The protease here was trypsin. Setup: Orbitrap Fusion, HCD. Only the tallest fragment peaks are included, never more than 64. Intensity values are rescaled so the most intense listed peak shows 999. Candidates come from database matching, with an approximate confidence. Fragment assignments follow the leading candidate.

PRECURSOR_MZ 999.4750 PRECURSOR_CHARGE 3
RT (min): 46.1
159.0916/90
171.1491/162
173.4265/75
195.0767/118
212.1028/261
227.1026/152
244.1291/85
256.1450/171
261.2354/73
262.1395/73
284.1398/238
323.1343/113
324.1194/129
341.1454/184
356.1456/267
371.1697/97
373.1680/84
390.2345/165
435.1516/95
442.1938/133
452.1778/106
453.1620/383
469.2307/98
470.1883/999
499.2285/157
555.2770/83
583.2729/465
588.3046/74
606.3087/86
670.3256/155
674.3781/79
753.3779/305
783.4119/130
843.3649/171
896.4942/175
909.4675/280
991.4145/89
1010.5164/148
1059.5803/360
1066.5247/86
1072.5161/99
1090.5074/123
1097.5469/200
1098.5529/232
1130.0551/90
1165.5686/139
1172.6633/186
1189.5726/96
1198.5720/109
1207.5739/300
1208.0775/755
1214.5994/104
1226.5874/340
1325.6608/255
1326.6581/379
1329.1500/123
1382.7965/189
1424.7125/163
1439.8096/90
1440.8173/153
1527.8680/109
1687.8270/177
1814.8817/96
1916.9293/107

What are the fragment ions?
| m/z | ion |
|---|---|
| 262.1395 | y2 |
| 390.2345 | y3 |
| 606.3087 | y5 |
| 753.3779 | y6 |
| 909.4675 | y8 |
| 1010.5164 | y9 |
| 1097.5469 | y10 |
| 1226.5874 | y11 |
| 1325.6608 | y12 |
| 1814.8817 | y17 |
| 1207.5739 | y22²⁺ |
| 212.1028 | b2 |
| 341.1454 | b3 |
| 470.1883 | b4 |
| 583.2729 | b5 |
| 244.1291 | y2-H2O |
| 588.3046 | y5-H2O |
| 1198.5720 | y22-H2O²⁺ |
| 195.0767 | b2-NH3 |
| 323.1343 | b3-H2O |
| 324.1194 | b3-NH3 |
| 452.1778 | b4-H2O |
| 453.1620 | b4-NH3 |
| 442.1938 | a4 |
| 555.2770 | a5 |
| 227.1026 | internal-PE |
| 256.1450 | internal-PW-CO |
| 284.1398 | internal-PW |
| 356.1456 | internal-PEE |
| 371.1697 | internal-PWS |
| 469.2307 | internal-PEEI |
| 499.2285 | internal-PWSQ |
| 159.0916 | W immonium |
| 1098.5529 | y10 13C |
| 1208.0775 | y22²⁺ 13C |
| 1326.6581 | y12 13C |

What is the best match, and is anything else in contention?
NPEEIPWSQTGADFVVESTGVFTDKDK (near certain, 99%)

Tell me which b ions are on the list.
b2, b3, b4 and b5.

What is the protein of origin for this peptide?
Glyceraldehyde-3-phosphate dehydrogenase (A3FMH0, Beta vulgaris), residues 83 to 109.

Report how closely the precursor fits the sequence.
Compared with the calculated m/z (999.4768), the error amounts to -1.8 ppm.

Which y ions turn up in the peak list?
y2, y3, y5, y6, y8, y9, y10, y11, y12, y17 and y22.